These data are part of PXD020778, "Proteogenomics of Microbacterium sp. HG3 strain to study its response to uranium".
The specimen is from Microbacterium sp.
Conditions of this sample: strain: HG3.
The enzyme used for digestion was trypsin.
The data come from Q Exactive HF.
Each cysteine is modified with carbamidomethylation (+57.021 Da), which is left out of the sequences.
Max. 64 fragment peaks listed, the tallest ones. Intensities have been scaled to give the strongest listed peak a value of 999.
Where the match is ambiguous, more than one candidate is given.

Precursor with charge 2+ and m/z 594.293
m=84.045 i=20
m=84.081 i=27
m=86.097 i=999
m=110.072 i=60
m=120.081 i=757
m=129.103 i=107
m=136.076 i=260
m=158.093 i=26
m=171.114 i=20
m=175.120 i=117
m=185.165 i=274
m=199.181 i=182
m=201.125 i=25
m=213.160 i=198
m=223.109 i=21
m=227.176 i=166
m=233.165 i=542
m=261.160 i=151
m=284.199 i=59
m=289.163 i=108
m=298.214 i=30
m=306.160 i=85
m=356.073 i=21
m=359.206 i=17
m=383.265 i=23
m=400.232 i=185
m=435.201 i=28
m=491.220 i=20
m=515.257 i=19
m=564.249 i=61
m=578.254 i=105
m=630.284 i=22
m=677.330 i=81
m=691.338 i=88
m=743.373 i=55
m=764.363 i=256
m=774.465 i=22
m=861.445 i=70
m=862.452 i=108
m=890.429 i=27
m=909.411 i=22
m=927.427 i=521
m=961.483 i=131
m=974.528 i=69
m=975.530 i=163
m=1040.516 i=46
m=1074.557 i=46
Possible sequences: {"FLYSLEEMR": 0.99}
Mods: none; Chemical formula: C54H82N12O16S; Matched intensity: 62%; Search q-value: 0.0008; Observed mass: 1186.571 Da; Residues whose order the peaks leave open: none
What each peak is: E-H2O immonium at 84.045 | L/I immonium at 86.097 | F immonium at 120.081 | Y immonium at 136.076 | y1-NH3 at 158.093 | y1 at 175.120 | SL internal at 201.125 | a2 at 233.165 | b2 at 261.160 | y2 at 306.160 | y3 at 435.201 | y4 at 564.249 | y5 at 677.330 | y6 at 764.363 | y7-H2O at 909.411 | y7 at 927.427 | y8 at 1040.516